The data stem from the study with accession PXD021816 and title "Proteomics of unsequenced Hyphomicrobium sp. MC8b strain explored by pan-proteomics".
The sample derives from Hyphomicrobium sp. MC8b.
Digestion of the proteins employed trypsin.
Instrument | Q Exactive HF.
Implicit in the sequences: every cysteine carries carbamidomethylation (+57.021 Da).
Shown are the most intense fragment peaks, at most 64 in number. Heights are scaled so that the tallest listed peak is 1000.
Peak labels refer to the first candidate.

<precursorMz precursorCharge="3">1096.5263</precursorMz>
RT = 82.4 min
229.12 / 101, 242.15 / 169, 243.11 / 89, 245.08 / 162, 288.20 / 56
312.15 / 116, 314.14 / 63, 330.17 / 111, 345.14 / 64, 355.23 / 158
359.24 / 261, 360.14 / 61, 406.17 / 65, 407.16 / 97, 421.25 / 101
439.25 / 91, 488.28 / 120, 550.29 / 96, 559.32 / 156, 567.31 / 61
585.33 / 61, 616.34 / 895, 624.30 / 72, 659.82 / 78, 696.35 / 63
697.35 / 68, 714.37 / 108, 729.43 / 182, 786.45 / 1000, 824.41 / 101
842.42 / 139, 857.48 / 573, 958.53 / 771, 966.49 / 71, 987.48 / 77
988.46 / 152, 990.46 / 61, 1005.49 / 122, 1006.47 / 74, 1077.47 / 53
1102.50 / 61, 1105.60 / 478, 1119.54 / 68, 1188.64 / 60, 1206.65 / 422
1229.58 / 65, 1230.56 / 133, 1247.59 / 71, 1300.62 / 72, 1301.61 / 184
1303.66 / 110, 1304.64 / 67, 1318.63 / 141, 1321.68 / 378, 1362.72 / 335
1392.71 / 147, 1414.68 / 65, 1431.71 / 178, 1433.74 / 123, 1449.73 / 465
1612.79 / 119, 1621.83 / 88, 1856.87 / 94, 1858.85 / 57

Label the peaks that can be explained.
288.20	y2 +IR
359.24	y3 +A
488.28	y4 +E
559.32	y5 +A
616.34	y6 +G
729.43	y7 +I
786.45	y8 +G
857.48	y9 +A
958.53	y10 +T
1105.60	y11 +F
1206.65	y12 +T
1321.68	y13 +D
1392.71	y14 +A
1449.73	y15 +G
1612.79	y16 +Y
1856.87	y18 +DE
242.15	b2 +QL
355.23	b3 +L
585.33	b5 +TE
714.37	b6 +E
842.42	b7 +Q
1005.49	b8 +Y
1119.54	b9 +N
1247.59	b10 +Q
1318.63	b11 +A
1431.71	b12 +I
1188.64	y12-H2O
1303.66	y13-H2O
1304.64	y13-NH3
439.25	b4-NH3
567.31	b5-H2O
696.35	b6-H2O
697.35	b6-NH3
824.41	b7-H2O
987.48	b8-H2O
988.46	b8-NH3
1102.50	b9-NH3
1229.58	b10-H2O
1230.56	b10-NH3
1300.62	b11-H2O
1301.61	b11-NH3
1414.68	b12-NH3
229.12	internal-ID
243.11	internal-NQ
245.08	internal-DE
314.14	internal-NQA
360.14	internal-TEE
406.17	internal-QYN
407.16	internal-YGAD

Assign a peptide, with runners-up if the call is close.
  QLLTEEQYNQAIDEYGADTFTAGIGAEAIR (very high)